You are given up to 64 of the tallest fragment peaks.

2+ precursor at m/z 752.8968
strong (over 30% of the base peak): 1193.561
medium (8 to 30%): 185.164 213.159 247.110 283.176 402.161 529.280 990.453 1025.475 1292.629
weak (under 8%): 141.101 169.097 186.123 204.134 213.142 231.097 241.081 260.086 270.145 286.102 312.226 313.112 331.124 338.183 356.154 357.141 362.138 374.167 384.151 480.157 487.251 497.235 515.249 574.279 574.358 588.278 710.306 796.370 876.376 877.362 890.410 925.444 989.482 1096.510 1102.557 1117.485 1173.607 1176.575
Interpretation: LVVPATQC[+119.0041]GSLIGK (good)
Mods: cysteinylation on C8; Molecular formula: C64H113N17O20S2; Calculated monoisotopic mass: 1503.7789 Da; Error: +0.1 ppm; Intensity explained: 60%; Cleavages seen: 7 of 13; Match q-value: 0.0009; Taxon: Homo sapiens; Measured neutral mass: 1503.779 Da; Order taken from the database: L1-V2, T6-Q7, G9-I12, G13-K14
Marked peaks:
internal PA-CO 141.101
internal PA 169.097
a2 185.164
y2-H2O 186.123
y2 204.134
b2 213.159
internal PAT 270.145
b3 312.226
internal C[+119.0041]GSL 480.157
y6 574.358
y11-H2O^2 588.278
y7 796.370
y9 1025.475
y10 1096.510
y11 1193.561
y12 1292.629

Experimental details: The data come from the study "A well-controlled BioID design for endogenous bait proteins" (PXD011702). Sample origin: Homo sapiens. Conditions of this sample: strain: HCT116; material: cells; treatment: doxorubicin and biotin; dose: doxorubicin 1 µM; biotin 50 µM; time: 24 h; medium: McCoy's 5A with dialyzed FBS; extract: streptavidin enrichment of biotinylated proteins. The protein sample was treated with trypsin for digestion. Mass spectrometer: Q Exactive. Processing: isotope clusters collapsed and converted to charge 1; other peaks left as measured.